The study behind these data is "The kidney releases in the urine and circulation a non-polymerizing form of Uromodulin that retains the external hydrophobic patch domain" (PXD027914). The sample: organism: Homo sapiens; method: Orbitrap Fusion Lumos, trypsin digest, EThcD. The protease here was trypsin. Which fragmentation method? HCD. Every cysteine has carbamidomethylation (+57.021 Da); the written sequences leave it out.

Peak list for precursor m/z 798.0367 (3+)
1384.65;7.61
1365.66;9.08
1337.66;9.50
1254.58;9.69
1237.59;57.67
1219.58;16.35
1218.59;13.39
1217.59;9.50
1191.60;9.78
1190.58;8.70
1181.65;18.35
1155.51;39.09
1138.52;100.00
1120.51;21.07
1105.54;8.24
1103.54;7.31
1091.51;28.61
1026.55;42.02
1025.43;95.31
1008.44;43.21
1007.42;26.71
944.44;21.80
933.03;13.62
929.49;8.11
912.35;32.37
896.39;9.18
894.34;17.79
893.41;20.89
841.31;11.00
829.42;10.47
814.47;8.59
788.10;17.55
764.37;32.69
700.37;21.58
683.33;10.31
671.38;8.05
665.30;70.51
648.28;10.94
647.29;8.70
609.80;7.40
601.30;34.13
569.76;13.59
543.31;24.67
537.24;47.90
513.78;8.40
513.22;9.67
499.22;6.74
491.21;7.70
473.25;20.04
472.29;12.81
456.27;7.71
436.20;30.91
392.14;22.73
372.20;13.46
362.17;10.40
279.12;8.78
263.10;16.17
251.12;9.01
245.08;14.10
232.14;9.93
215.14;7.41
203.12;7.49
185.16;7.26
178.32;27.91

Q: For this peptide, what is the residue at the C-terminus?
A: R, arginine.

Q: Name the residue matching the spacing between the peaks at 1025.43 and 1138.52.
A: With a residue mass of 113.08, leucine or isoleucine (L/I) matches the gap of 113.09.

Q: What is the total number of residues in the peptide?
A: 21 residues in total.

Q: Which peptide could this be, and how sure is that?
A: ELCDAHDALLVFDEVQTGM[Oxidation]GR [99%]

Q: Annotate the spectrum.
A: 232.14 = y2+; 436.20 = y4+; 537.24 = y5+; 665.30 = y6+; 764.37 = y7+; 893.41 = y8+; 1008.44 = y9+; 1155.51 = y10+; 1254.58 = y11+; 841.31 = b7+; 912.35 = b8+; 1025.43 = b9+; 513.22 = b9++; 1138.52 = b10+; 569.76 = b10++; 1237.59 = b11+; 1384.65 = b12+; 372.20 = y4-CH4SO+; 473.25 = y5-CH4SO+; 601.30 = y6-CH4SO+; 647.29 = y6-H2O+; 648.28 = y6-NH3+; 700.37 = y7-CH4SO+; 829.42 = y8-CH4SO+; 944.44 = y9-CH4SO+; 1091.51 = y10-CH4SO+; 1190.58 = y11-CH4SO+; 894.34 = b8-H2O+; 1007.42 = b9-H2O+; 1120.51 = b10-H2O+; 1219.58 = b11-H2O+; 215.14 = a2+; 245.08 = internal DE; 263.10 = internal FD; 362.17 = internal VFD; 392.14 = internal FDE; 491.21 = internal VFDE